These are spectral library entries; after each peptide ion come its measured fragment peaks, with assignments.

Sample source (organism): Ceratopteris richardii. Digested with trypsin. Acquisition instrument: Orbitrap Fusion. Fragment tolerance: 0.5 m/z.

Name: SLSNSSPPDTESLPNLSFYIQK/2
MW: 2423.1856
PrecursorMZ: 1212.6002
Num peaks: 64
540.30 37
785.36 46 y6
916.12 47
925.08 999 y16++
930.17 38
968.78 91 y17++
1012.97 61
1037.25 78
1038.31 65
1039.15 40
1050.47 39
1058.65 122
1060.33 53
1062.50 38
1089.47 40
1097.57 82 b11-H2O
1105.96 40
1109.60 753 y9
1110.63 251 y9 isotope
1112.41 100 y20++
1114.38 39
1116.81 36
1124.94 39
1129.80 42
1131.05 40
1132.88 36
1148.61 52
1151.38 48
1152.90 42
1158.63 41
1164.14 79
1170.48 60
1180.96 37
1184.43 42 b12-H2O
1186.25 38
1187.71 39
1191.24 74
1193.01 39
1194.49 84
1222.80 59 y10
1261.90 35
1279.53 56
1280.67 107
1297.58 129 b13-H2O
1298.52 130 b13-NH3
1299.63 54 b13-NH3 isotope
1309.71 198 y11
1310.59 83 y11 isotope
1315.64 149 b13
1367.07 53
1386.03 42
1436.36 39
1439.03 40
1453.44 42
1457.37 55
1474.93 39
1482.82 48
1539.89 107 y13
1752.05 68 y15
1848.90 262 y16
1849.99 98 y16 isotope
1873.93 43 b18
1893.95 41
1935.98 39 y17
Estimated confidence: 0.99

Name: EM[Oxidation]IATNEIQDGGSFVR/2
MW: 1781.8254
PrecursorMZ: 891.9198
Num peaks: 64
565.33 151 y5
600.39 165
622.33 269 y6
623.32 191
640.56 222
642.50 196
653.41 153
660.30 152
671.47 178
703.63 163
713.47 506
719.17 170
731.40 353
733.36 168
737.41 581 y7
738.31 349 y7 isotope
744.98 226
754.46 157
766.41 226
775.74 191
784.57 720
785.50 430
787.18 424
788.37 263
789.24 268
802.54 573
803.50 290
810.72 185
839.19 171
855.53 222
857.80 411
859.84 196
860.52 157
864.74 273
865.46 590 y8
866.45 622
867.83 286
868.74 171
869.92 211
873.20 709
874.11 999
874.88 683
880.53 183
882.76 320 precursor-H2O++
925.95 165
946.49 676
978.61 416 y9
996.44 175
1002.23 194
1015.87 182
1065.57 224
1090.62 206
1107.47 620 y10
1108.50 171 y10 isotope
1186.72 204
1221.59 317 y11
1222.55 349
1322.68 442 y12
1323.52 320 y12 isotope
1324.75 189
1393.71 239 y13
1394.82 250 y13 isotope
1506.81 151 y14
1507.82 177 y14 isotope
Estimated confidence: 0.99

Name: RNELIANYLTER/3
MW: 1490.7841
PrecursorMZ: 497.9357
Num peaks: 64
304.16 112 y2
313.93 129 b5++
341.37 88 y5++
349.21 252 b6++
349.86 66
375.21 69
393.28 72
398.27 249 y6++
400.23 76 b3
405.26 778 y3
406.28 328
424.95 105
433.83 340 y7++
436.22 183
441.69 133
445.42 70
460.63 64
464.92 65
473.82 319
477.83 121
479.42 304
480.37 161
481.69 238
482.53 84
483.64 161
485.59 199
486.41 518
487.64 895 b8++
488.39 706
489.52 420
490.30 97
491.92 197 precursor-H2O+++
513.25 268 b4
518.31 999 y4
519.34 165 y4 isotope
521.94 332
530.55 97
535.85 374
544.46 608 b9++
545.27 77
568.60 68
590.55 91
594.73 163
595.50 142
602.95 75
616.18 67
622.38 247
624.90 96
626.32 402 b5
627.35 150 b5 isotope
632.40 95
640.33 62
681.38 212 y5
682.44 128
697.43 193 b6
698.44 93 b6 isotope
785.40 102
795.45 243 y6
796.38 108 y6 isotope
811.50 216 b7
812.42 100 b7 isotope
849.40 106 y7-NH3
866.48 92 y7
974.51 80 b8
Estimated confidence: 0.99

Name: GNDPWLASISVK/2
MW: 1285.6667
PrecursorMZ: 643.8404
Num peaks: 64
374.19 96
472.02 248
500.94 345 y9++
503.38 199
504.25 73
523.40 71
533.34 171 y5
542.46 66
543.42 75
551.30 84
557.33 109
558.42 258 y10++
566.13 70
577.37 73
579.76 75
581.43 71
586.24 81
593.03 96
597.06 92
604.33 179 y6
605.26 87 y6 isotope
608.58 92
610.48 65
616.37 163
617.40 148
620.58 113
621.50 134
622.54 94
625.20 172
626.19 411
627.37 80
628.57 144
629.54 90
630.36 72
631.18 131
632.23 233
633.48 106
634.34 999 precursor-H2O++
635.26 327
670.33 98
683.26 159 b6
713.89 69
717.50 100 y7
729.33 118
730.44 103
737.37 78 b7-NH3
754.34 121 b7
755.60 91
766.32 64
770.15 63
783.39 67
784.57 144
785.40 71
799.48 63
835.12 69
858.42 73
877.56 75
878.52 63
903.44 63 y8
954.48 62 b9
972.55 64
1000.55 313 y9
1001.68 116 y9 isotope
1140.55 66 b11
Estimated confidence: 0.99